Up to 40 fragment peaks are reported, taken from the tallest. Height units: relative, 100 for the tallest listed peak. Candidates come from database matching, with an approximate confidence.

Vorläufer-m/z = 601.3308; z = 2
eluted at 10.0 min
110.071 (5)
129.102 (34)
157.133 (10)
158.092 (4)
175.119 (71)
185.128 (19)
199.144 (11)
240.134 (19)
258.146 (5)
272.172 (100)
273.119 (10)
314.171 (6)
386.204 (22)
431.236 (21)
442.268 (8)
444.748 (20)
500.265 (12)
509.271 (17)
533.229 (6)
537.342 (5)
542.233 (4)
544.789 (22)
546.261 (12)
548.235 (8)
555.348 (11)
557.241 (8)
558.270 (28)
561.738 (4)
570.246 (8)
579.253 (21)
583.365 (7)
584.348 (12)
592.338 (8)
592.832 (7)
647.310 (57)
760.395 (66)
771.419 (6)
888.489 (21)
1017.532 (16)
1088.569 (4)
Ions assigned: 175.119 y1 +R | 431.236 y3 +QQ | 546.261 y4 +D | 647.310 y5 +T | 760.395 y6 +L | 888.489 y7 +K | 444.748 y7++ | 1017.532 y8 +E | 509.271 y8++ | 1088.569 y9 +A | 544.789 y9++ | 185.128 b2 +LA | 314.171 b3 +E | 442.268 b4 +K | 555.348 b5 +L | 771.419 b7 +TD | 158.092 y1-NH3 | 500.265 y8-H2O++ | 537.342 b5-H2O | 157.133 a2 | 240.134 int(EK-H2O) | 258.146 int(EK)
Top candidate: LAEKLTDQQR
Certainty: 99%
Competing matches: n/a
PTMs: none
Molecular formula: C50H88N16O18
Calculated monoisotopic mass: 1200.6463 Da
Bond coverage: 8 of 9
Taxon: Akkermansia muciniphila
Order not shown by the fragments: none

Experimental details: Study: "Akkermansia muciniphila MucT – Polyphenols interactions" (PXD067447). The sample derives from Akkermansia muciniphila ATCC BAA-835. Proteins were subjected to digestion with trypsin. Tandem mass spectra were obtained on Orbitrap Exploris 480 by means of HCD fragmentation.